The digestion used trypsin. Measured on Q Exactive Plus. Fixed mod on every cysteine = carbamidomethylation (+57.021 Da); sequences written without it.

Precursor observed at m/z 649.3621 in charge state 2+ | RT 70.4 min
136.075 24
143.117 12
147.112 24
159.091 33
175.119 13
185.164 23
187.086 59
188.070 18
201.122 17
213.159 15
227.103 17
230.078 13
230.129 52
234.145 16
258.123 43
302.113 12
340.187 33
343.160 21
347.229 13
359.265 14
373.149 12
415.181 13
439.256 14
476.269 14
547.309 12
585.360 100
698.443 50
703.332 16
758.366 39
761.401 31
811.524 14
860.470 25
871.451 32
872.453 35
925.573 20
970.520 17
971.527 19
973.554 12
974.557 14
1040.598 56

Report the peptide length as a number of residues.
11 residues long.

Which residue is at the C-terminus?
K (lysine).

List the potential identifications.
AWDNLLPELVK
Estimated confidence: confident, 99%

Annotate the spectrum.
* 147.112 = y1
* 159.091 = imm. W
* 185.164 = internal LV-CO
* 213.159 = internal LV
* 227.103 = internal PE
* 230.078 = internal DN
* 230.129 = a2
* 258.123 = b2
* 302.113 = internal WD
* 340.187 = internal LPE
* 343.160 = internal DNL
* 359.265 = y3
* 373.149 = b3
* 439.256 = internal PELV
* 585.360 = y5
* 698.443 = y6
* 811.524 = y7
* 925.573 = y8
* 1040.598 = y9
Likely co-fragmented peptide: TGNKDIEIVLVDVAELSK (3+, m/z 648.36): y2 234.145, y3 347.229, y4 476.269, y5 547.309, b7 758.366, y7 761.401, y8 860.470, b8 871.451, b9 970.520, y9 973.554